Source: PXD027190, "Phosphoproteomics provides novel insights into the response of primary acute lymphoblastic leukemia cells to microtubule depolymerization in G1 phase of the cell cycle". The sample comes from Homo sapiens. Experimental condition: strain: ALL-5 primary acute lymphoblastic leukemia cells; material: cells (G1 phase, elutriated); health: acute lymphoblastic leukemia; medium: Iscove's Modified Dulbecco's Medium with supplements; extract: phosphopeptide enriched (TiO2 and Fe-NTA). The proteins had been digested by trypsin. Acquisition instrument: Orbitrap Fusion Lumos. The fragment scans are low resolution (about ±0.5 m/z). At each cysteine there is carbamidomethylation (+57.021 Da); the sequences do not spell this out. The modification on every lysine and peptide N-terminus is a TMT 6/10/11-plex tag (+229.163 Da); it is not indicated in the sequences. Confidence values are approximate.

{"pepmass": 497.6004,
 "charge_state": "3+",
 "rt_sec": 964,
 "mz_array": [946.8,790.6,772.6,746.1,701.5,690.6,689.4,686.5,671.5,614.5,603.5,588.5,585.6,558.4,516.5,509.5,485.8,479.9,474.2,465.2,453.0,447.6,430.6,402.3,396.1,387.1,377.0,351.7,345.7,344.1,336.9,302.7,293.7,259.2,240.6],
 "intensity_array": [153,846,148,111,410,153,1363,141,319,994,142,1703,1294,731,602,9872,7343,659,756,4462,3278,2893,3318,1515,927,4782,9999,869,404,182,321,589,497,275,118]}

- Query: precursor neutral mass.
  Subtract 1.00728 from the m/z and multiply the result by 3: 1489.779 Da.

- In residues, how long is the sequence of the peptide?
  10 residues long.

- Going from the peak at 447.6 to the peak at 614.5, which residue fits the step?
  The residue mass of serine (S) with phosphorylation is 167.0, which matches the gap of 166.9.

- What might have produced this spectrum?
  STAVTTSS(+79.97)AK
How sure: 85%
Not ruled out: STAVTTS(+79.97)SAK (10%)
Too few site-determining ions to place the modification firmly.

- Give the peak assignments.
  - b5++, 345.7
- b6-H2O++, 387.1
- b6++, 396.1
- b7-H2O++, 430.6
- y2, 447.6
- parent-H3PO4+++, 465.2
- b8-H3PO4++, 474.2
- b9-H3PO4++, 509.5
- y3-H3PO4, 516.5
- b9++, 558.4
- b4, 588.5
- y4-H3PO4, 603.5
- y3, 614.5
- b5-H2O, 671.5
- b5, 689.4
- b5 iso1, 690.6
- y4, 701.5
- b6, 790.6

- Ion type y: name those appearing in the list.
  y2, y3 and y4.

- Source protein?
  RNA-binding protein Raly (RALY, Q9UKM9), residues 170 to 179.